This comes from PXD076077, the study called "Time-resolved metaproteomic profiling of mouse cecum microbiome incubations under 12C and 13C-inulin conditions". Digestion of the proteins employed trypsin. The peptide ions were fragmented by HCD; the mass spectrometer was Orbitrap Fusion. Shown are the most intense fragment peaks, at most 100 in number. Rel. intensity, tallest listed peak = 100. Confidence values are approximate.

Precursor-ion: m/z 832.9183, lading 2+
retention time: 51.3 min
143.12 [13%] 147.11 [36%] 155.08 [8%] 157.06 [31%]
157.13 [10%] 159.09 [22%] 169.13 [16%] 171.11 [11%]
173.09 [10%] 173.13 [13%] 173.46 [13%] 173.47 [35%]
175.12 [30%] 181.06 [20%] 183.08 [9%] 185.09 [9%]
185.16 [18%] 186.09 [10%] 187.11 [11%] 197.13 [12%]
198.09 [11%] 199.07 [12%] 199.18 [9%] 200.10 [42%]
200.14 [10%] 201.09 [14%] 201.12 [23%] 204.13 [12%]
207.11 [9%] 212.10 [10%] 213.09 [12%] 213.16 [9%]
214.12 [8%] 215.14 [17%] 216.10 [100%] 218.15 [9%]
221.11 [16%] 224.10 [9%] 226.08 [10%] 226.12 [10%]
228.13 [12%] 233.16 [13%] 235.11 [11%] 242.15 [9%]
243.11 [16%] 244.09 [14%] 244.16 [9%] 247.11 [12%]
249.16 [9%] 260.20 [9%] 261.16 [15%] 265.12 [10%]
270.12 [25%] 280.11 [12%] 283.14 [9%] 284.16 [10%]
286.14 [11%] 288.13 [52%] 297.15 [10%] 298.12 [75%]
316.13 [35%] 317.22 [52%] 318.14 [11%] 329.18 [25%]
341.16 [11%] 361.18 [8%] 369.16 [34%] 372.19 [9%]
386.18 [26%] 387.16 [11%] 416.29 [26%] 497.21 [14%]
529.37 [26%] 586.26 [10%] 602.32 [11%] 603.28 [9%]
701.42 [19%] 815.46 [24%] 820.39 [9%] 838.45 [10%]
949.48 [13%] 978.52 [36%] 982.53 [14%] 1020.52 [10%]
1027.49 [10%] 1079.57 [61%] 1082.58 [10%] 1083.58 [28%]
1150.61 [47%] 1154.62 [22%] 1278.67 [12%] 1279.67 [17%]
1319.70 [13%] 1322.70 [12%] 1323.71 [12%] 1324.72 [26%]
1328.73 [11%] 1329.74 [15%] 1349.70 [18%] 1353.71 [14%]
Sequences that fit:
1. EWAQATYNGDLVGIK (99%)
Modifications: none | Mass error: +0.9 ppm | Bond coverage: 12 of 14 | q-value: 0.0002 | Neutral mass: 1663.822 Da | Residues the ladder does not order: E1-W2, G9-D10
Peaks accounted for: [(147.11, "y1"), (159.09, "imm(W)"), (260.20, "y2"), (286.14, "int. GDL"), (288.13, "a2"), (298.12, "b2-H2O"), (316.13, "b2"), (317.22, "y3"), (369.16, "b3-H2O"), (372.19, "int. AQAT"), (386.18, "int. WAQ"), (387.16, "b3"), (416.29, "y4"), (497.21, "b4-H2O"), (529.37, "y5"), (586.26, "b5"), (701.42, "y7"), (815.46, "y8"), (978.52, "y9"), (1079.57, "y10"), (1150.61, "y11"), (1278.67, "y12"), (1279.67, "y12 iso1"), (1349.70, "y13")]